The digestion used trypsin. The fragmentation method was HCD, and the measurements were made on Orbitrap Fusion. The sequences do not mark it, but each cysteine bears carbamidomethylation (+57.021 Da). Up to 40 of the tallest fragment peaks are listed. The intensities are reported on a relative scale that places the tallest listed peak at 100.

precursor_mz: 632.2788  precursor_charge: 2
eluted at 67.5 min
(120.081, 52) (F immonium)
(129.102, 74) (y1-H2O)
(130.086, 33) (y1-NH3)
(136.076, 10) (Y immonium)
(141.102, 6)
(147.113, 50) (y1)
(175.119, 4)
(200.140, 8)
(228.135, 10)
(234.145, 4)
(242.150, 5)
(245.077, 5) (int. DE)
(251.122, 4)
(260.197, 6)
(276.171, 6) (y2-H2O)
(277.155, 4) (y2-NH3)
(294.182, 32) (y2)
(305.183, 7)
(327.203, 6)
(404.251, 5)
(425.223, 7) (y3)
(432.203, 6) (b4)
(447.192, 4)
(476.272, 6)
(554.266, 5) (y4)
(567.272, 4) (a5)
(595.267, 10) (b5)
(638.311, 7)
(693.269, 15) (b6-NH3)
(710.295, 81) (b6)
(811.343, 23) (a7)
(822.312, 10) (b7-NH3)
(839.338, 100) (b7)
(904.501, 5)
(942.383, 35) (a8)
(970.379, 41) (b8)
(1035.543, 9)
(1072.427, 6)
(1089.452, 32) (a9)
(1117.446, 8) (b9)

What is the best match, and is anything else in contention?
RGMSYDEMFK, high, 99%

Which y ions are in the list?
y1, y2, y3 and y4.

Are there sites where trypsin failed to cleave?
1; cleavage was missed after R1.

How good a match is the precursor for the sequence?
Error +0.5 ppm vs. calculated m/z 632.2785.

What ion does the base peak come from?
Identity of m/z 839.338: b7 - the first 7 residues (RGMSYDE), charge 1+.